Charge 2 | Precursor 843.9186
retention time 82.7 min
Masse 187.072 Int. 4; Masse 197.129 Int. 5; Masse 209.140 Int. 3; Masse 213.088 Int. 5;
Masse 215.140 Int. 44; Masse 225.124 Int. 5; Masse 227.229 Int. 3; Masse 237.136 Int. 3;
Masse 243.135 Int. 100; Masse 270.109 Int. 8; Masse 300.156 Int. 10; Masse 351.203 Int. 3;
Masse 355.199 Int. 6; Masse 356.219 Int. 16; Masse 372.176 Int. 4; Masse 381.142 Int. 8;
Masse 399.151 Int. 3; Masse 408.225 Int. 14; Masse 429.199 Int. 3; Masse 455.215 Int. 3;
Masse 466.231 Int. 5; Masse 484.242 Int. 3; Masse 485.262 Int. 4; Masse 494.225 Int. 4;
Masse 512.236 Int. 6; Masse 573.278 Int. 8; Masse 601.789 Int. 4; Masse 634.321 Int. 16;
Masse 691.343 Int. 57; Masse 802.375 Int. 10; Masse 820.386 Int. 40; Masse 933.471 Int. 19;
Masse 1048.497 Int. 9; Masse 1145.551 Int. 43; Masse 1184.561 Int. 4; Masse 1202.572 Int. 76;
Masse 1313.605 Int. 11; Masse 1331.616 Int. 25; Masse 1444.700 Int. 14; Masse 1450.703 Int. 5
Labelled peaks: y3 (351.20); y4 (408.23); y6 (634.32); y7 (691.34); y8 (820.39); y9 (933.47); y10 (1048.50); y11 (1145.55); y11++ (573.28); y12 (1202.57); y12++ (601.79); y13 (1331.62); y14 (1444.70); b2 (243.14); b3 (356.22); b4 (485.26); y8-H2O (802.38); y12-H2O (1184.56); y13-H2O (1313.61); b2-H2O (225.12); a2 (215.14); internal-EG (187.07); internal-PD (213.09); internal-GPD (270.11); internal-LEG (300.16); internal-ELE (372.18); internal-EGPD (399.15); internal-ELEG (429.20); internal-PDIE (455.22); internal-PDIEG (512.24)
Proposed peptide: IELEGPDIEGPEGGFK - almost certain, 99%
Modifications: none
Error: +4.6 ppm
Explained intensity: 93%
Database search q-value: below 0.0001
Neutral mass: 1685.823 Da
Residues whose order the peaks leave open: I1-E2, P11-E12, G14-K16

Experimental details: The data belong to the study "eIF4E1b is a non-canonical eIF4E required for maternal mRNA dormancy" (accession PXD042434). The biological material was derived from Danio rerio. Proteins were cut into peptides with trypsin. Method used for fragmentation: HCD.